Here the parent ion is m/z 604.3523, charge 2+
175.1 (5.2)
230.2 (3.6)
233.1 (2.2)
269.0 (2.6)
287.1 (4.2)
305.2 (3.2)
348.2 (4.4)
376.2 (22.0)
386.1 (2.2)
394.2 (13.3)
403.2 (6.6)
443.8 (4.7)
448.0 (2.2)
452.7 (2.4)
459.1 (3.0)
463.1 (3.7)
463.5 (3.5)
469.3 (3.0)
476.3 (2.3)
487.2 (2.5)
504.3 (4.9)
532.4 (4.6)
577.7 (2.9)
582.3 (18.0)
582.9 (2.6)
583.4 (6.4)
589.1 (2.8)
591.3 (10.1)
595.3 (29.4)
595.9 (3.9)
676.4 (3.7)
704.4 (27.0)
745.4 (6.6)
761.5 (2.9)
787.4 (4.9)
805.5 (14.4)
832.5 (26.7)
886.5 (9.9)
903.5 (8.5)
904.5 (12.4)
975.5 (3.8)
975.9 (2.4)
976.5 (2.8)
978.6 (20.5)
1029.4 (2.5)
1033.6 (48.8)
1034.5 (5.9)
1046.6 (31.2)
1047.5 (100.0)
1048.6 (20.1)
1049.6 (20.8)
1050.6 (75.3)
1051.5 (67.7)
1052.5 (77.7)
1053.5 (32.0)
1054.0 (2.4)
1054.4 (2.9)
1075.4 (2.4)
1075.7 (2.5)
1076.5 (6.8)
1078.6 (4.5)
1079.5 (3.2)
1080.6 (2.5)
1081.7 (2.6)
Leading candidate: (tmtpro)-ASGAITVER
Reliability: 99%
Competing matches: -
PTMs: a TMTpro tag on the N-terminus
Monoisotopic mass: 1206.6893 Da
Error: +0.6 ppm
Share of listed intensity explained: 30%
Backbone bonds with an ion: 7 of 8
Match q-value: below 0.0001
Stretches of unproven order: G3-A4
Assignments: y1 at 175.1 | y3 at 403.2 | y4 at 504.3 | y7 at 745.4 | y8 at 832.5 | b1 at 376.2 | b4 at 591.3 | b5 at 704.4 | b6 at 805.5 | b7 at 904.5 | b8 at 1033.6 | y2-NH3 at 287.1 | y3-NH3 at 386.1 | y4-NH3 at 487.2 | b6-H2O at 787.4 | b7-H2O at 886.5 | a1 at 348.2 | a5 at 676.4 | precursor-H2O^2 at 595.3 | b8+i at 1034.5

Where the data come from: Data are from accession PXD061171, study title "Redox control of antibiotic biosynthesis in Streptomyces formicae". Species sampled: Streptomyces formicae. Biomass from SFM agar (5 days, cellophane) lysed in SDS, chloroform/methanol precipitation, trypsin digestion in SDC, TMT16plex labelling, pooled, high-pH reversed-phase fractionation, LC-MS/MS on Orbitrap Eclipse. Sample conditions: material: whole-cell biomass; medium: SFM agar; time: 5 days growth. The peptides come from proteins digested with trypsin. Which instrument and fragmentation? Orbitrap Eclipse and CID. Fragment masses are of low resolution, good to about 0.5 m/z.